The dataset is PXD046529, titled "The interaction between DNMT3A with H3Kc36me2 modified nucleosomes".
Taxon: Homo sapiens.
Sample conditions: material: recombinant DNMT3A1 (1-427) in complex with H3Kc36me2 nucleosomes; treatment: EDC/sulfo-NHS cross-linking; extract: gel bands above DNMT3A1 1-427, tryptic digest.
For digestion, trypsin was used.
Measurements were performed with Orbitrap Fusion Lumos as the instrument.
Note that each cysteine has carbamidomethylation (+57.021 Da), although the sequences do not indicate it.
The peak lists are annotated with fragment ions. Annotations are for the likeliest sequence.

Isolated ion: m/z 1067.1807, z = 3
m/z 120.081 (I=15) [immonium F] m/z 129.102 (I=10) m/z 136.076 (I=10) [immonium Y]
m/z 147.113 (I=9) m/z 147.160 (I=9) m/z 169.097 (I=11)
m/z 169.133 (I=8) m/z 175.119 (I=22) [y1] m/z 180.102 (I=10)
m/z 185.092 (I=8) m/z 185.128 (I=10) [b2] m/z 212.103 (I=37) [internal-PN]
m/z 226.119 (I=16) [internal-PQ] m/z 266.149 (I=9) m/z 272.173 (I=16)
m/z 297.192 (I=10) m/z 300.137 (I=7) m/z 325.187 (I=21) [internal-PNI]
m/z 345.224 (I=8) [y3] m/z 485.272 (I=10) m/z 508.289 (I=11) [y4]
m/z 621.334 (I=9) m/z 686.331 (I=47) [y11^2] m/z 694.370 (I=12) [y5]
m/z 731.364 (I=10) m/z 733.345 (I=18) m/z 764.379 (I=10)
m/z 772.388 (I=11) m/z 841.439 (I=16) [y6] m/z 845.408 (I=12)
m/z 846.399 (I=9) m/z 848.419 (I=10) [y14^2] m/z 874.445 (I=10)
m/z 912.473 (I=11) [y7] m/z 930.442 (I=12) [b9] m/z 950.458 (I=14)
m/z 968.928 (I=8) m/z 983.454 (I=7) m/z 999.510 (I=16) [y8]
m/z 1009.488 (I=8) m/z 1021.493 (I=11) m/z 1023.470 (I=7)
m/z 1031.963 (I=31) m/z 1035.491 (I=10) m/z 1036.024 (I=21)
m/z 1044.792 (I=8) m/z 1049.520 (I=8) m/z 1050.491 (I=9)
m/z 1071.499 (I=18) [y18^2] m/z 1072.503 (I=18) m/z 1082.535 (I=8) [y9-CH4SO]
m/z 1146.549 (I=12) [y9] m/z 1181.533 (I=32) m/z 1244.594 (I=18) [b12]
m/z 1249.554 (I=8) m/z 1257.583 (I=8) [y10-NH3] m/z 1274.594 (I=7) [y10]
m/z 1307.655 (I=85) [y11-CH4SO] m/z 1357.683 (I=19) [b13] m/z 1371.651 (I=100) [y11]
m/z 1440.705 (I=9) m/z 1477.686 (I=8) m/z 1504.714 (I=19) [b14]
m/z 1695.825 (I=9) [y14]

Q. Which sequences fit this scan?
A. IAATMENAQKGEIM(+15.99)PNIPQM(+15.99)SAFWYAVR
Confidence: 0.99

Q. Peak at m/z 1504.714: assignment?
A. The peak at m/z 1504.714 is the ion b14, which here means the first 14 residues (IAATMENAQKGEIM), charge 1+.

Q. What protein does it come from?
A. Maltose/maltodextrin-binding periplasmic protein (malE, P0AEX9, Escherichia coli), residues 343 to 370.

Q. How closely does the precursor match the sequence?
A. m/z calculated: 1067.1840. Resulting error: -3.1 ppm.